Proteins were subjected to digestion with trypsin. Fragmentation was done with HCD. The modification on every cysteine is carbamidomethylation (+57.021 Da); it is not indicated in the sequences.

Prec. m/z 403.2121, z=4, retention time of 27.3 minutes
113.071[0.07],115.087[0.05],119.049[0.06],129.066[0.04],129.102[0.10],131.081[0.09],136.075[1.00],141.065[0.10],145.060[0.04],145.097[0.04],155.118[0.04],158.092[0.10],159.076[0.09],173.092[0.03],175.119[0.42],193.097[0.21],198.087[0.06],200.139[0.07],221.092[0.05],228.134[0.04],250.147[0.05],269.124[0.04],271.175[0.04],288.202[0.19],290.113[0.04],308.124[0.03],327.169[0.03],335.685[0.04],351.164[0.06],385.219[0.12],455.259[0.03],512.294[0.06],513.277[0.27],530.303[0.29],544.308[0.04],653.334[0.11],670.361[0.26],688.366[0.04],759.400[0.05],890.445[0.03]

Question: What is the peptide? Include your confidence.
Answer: KKDTAASGYGTQNIR
Assignment confidence: very strong

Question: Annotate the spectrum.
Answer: b2++ 129.102 | AS-CO internal 131.081 | immonium Y 136.075 | AS-H2O internal 141.065 | SG internal 145.060 | TA-CO internal 145.097 | y1-NH3 158.092 | AS internal 159.076 | TA internal 173.092 | y1 175.119 | GY-CO internal 193.097 | GY internal 221.092 | b4-H2O++ 228.134 | y2-NH3 271.175 | y2 288.202 | SGY-H2O internal 290.113 | SGY internal 308.124 | b10+++ 327.169 | y6-H2O++ 335.685 | y3-NH3 385.219 | b4-H2O 455.259 | y4-H2O 512.294 | y4-NH3 513.277 | y4 530.303 | b5 544.308 | y6-H2O 670.361 | y6 688.366 | b8 759.400 | y8-H2O 890.445

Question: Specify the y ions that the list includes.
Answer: y1, y2, y4 and y6.

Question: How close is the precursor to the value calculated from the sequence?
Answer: Since the calculated m/z is 403.2128, the error works out to -1.7 ppm.

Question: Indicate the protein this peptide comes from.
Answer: Nitric oxide synthase-interacting protein (NOSIP, Q9Y314), residues 20 to 34.

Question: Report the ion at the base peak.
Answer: mz=136.075; ion=immonium Y; description=the immonium ion of tyrosine